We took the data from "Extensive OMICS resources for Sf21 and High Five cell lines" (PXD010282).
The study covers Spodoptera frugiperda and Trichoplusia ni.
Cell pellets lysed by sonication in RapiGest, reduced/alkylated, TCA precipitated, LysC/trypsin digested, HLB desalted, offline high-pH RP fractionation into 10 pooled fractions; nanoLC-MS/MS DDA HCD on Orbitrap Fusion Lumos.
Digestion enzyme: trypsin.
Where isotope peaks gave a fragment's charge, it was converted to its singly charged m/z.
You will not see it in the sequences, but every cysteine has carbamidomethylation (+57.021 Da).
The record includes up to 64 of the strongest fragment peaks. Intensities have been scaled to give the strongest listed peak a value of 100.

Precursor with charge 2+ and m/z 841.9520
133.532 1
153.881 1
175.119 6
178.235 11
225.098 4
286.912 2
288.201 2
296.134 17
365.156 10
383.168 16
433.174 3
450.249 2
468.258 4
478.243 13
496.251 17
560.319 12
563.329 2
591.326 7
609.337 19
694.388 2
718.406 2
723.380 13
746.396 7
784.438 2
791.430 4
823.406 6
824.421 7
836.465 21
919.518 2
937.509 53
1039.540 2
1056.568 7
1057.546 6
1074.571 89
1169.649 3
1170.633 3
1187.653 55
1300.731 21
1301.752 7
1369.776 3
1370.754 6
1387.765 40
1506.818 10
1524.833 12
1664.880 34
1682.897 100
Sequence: TGHSLLHTLYGQSLR
Match confidence: confident, 99%
Formula: C74H119N23O22
Precursor mass error: -0.3 ppm
Share of listed intensity explained: 87%
Backbone bonds with an ion: 12 of 14
Precursor neutral mass: 1681.889 Da
Order not fixed by the main ion series: G11-S13
Fragment assignments: {"y1": 175.119, "internal-HS": 225.098, "y2": 288.201, "b3": 296.134, "b4-H2O": 365.156, "b4": 383.168, "a5": 468.258, "b5-H2O": 478.243, "b5": 496.251, "y5": 560.319, "b6-H2O": 591.326, "b6": 609.337, "y12^2": 694.388, "a7": 718.406, "y6": 723.380, "b7": 746.396, "y14^2": 791.430, "y7": 836.465, "y8": 937.509, "y9-H2O": 1056.568, "y9-NH3": 1057.546, "y9": 1074.571, "y10-H2O": 1169.649, "y10-NH3": 1170.633, "y10": 1187.653, "y11": 1300.731, "y12-NH3": 1370.754, "y12": 1387.765, "y13-H2O": 1506.818, "y13": 1524.833, "parent": 1682.897}